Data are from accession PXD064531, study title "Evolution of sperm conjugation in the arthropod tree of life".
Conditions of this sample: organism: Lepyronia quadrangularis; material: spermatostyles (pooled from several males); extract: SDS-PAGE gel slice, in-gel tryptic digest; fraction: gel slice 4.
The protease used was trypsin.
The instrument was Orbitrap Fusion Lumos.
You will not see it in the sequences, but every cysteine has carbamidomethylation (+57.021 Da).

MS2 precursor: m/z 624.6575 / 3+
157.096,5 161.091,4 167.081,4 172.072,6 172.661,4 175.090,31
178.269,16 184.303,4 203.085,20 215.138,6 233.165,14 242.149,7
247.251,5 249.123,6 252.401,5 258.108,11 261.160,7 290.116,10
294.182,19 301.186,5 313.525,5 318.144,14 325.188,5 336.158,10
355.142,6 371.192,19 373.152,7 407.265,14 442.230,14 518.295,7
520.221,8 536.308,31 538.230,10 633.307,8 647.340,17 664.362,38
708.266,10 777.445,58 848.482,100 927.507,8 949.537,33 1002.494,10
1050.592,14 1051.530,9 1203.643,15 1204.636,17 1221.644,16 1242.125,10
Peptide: MASTFIGNTTAIQELFK - 98%
Calculated monoisotopic mass: 1870.9499 Da
Precursor mass error: +0.4 ppm
Explained intensity: 79%
Backbone bonds with an ion: 12 of 16
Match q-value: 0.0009
Protein match: Tubulin beta chain (g.28965, A0A1B6FQ04)
Position in protein: 363-379
Precursor neutral mass: 1870.951 Da
Ions assigned:
  172.072 int. GN
  175.090 a2
  203.085 b2
  233.165 int. FI-CO
  242.149 int. IQ
  249.123 int. TF
  258.108 int. QE
  261.160 int. FI
  290.116 b3
  294.182 y2
  371.192 int. IQE
  373.152 b4-H2O
  407.265 y3
  442.230 int. AIQE
  518.295 y4-H2O
  520.221 b5-H2O
  536.308 y4
  538.230 b5
  633.307 b6-H2O
  647.340 y5-NH3
  664.362 y5
  777.445 y6
  848.482 y7
  949.537 y8
  1050.592 y9
  1203.643 y11-H2O
  1204.636 y11-NH3
  1221.644 y11